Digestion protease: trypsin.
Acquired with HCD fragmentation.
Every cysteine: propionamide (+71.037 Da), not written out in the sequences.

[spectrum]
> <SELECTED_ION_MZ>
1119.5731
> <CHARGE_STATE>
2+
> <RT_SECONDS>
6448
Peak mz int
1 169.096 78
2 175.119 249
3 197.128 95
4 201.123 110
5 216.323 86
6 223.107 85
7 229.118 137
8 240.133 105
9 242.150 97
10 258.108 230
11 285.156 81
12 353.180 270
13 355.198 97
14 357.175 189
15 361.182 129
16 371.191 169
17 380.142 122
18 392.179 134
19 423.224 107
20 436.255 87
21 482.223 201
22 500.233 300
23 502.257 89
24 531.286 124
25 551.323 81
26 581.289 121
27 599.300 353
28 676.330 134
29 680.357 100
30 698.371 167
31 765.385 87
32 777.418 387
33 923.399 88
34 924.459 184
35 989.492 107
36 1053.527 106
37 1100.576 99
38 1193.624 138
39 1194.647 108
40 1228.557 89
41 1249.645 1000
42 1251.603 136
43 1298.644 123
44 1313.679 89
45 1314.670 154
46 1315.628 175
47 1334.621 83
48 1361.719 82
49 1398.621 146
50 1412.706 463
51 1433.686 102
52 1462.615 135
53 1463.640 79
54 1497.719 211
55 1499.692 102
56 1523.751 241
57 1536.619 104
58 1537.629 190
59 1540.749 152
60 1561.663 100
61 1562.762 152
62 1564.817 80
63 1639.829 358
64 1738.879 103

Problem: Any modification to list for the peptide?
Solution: No modification to report.

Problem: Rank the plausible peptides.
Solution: ELQEVVQYPVEFPEKFEK [99%]

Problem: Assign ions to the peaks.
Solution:
mz,ion
423.22,y3
551.32,y4
680.36,y5
777.42,y6
1053.53,y8
1249.65,y10
1412.71,y11
1540.75,y12
1639.83,y13
1738.88,y14
371.19,b3
500.23,b4
599.30,b5
698.37,b6
989.49,b8
1314.67,b11
1523.75,y12-NH3
353.18,b3-H2O
482.22,b4-H2O
581.29,b5-H2O
197.13,int(PV)
201.12,int(EV-CO)
229.12,int(EV)
242.15,int(LQ)
258.11,int(QE)
355.20,int(PEK)
357.18,int(QEV)

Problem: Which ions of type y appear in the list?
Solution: y3, y4, y5, y6, y8, y10, y11, y12, y13 and y14.

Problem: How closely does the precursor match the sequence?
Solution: m/z calculated: 1119.5701. Resulting error: +2.7 ppm.

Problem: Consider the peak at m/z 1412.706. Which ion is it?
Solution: What appears at m/z 1412.706 is y11, namely the last 11 residues (YPVEFPEKFEK), charge 1+.